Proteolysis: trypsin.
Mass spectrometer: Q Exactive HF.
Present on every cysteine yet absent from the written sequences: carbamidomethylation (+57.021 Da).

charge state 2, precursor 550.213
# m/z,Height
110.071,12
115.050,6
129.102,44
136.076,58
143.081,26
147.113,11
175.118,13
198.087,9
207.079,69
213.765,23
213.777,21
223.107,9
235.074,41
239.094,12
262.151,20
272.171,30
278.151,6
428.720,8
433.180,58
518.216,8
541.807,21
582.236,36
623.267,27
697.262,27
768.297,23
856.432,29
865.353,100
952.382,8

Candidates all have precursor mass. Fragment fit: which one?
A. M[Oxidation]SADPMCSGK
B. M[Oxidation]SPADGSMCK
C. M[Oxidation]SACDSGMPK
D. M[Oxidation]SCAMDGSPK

B fits best.

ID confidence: very strong, 99%
Peak labels: {"147.11": "y1", "582.24": "y5", "697.26": "y6", "768.30": "y7", "865.35": "y8", "433.18": "y8++", "952.38": "y9", "235.07": "b2", "129.10": "y1-H2O", "207.08": "a2", "518.22": "precursor-CH4SO++"}